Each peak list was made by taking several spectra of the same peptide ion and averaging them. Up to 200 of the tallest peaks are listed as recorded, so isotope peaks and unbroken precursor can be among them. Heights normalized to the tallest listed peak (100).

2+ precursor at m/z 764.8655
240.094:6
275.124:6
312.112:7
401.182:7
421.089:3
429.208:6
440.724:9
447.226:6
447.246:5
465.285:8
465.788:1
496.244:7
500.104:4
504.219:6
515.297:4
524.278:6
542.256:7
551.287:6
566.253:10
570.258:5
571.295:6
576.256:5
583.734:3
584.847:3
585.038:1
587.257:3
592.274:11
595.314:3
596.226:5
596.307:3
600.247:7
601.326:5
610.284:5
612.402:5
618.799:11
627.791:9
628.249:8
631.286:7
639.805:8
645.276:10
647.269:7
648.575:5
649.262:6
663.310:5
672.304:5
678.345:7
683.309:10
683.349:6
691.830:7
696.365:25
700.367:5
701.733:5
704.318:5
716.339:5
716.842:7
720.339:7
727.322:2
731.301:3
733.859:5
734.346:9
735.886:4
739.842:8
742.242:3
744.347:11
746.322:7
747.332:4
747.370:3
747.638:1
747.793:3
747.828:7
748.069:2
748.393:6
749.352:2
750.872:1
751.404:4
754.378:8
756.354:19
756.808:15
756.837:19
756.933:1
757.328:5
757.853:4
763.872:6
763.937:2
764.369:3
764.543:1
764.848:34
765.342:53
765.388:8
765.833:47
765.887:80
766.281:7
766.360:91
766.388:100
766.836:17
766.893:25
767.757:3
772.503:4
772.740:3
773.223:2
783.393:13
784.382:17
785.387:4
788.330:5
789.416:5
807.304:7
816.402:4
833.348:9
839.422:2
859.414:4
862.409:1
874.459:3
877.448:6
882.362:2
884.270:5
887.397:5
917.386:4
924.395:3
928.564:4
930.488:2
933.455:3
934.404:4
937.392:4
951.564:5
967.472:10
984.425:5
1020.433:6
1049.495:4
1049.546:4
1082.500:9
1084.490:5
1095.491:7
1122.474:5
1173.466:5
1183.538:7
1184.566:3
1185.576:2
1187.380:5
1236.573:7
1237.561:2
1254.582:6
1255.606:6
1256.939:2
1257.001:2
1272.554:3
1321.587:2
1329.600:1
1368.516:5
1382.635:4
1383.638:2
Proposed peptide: TVGHTVTSPSDTAQQ
Probability: 99%
Mods: none
Calculated mass: 1527.7165 Da
Explained intensity: 30%
Backbone bonds with an ion: 10 of 14
Order taken from the database: T1-T5
What each peak is: y2 at 275.124, y6 at 649.262, y7 at 746.322, y8 at 833.348, y9 at 934.404, b5 at 496.244, b6 at 595.314, b7 at 696.365, b8 at 783.393, b9^2 at 440.724, b10 at 967.472, b11 at 1082.500, b12 at 1183.538, b12^2 at 592.274, b13 at 1254.582, b13^2 at 627.791, b14 at 1382.635, b14^2 at 691.830, y4-18 at 429.208, y9-17 at 917.386, b7-18 at 678.345, b13-18 at 1236.573, b13-18^2 at 618.799, b14-17^2 at 683.309, p-17^2 at 756.354, p^2 at 764.848, int(PSDTAQ) at 600.247, y7 13C at 747.332, p^2 13C at 765.342, p^2 13C2 at 765.833, b13-18 13C at 1237.561, b13 13C at 1255.606, b14 13C at 1383.638

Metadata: This one is from Zea mays. Ions fragmented via CID.